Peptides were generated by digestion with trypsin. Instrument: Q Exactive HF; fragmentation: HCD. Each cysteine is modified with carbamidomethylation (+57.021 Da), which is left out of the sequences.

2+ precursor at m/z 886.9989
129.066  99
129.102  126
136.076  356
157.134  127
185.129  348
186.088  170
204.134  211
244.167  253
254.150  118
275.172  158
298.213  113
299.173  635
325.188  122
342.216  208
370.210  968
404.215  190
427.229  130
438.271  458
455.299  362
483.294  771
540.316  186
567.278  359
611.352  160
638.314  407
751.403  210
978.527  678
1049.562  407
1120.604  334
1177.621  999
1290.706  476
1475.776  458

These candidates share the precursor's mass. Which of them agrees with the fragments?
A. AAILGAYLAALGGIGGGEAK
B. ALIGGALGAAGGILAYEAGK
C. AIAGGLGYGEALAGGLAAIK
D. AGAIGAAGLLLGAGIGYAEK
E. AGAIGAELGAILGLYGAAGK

B fits best. b and y ions with a match: 1 for A, 15 for B, 5 for C, 4 for D and 4 for E.

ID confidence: very high, 99%
Fragment annotation: 1177.621 (y13); 483.294 (b6); 978.527 (y10); 299.173 (internal-IGGA); 1290.706 (y14); 1475.776 (y17); 1049.562 (y11); 638.314 (y6); 455.299 (a6); 567.278 (y5); 136.076 (immonium Y); 185.129 (b2); 1120.604 (y12); 204.134 (y2); 751.403 (y7); 404.215 (y4); 186.088 (internal-GGA); 275.172 (y3); 157.134 (a2); 129.102 (y1-H2O); 298.213 (b3); 129.066 (internal-GA)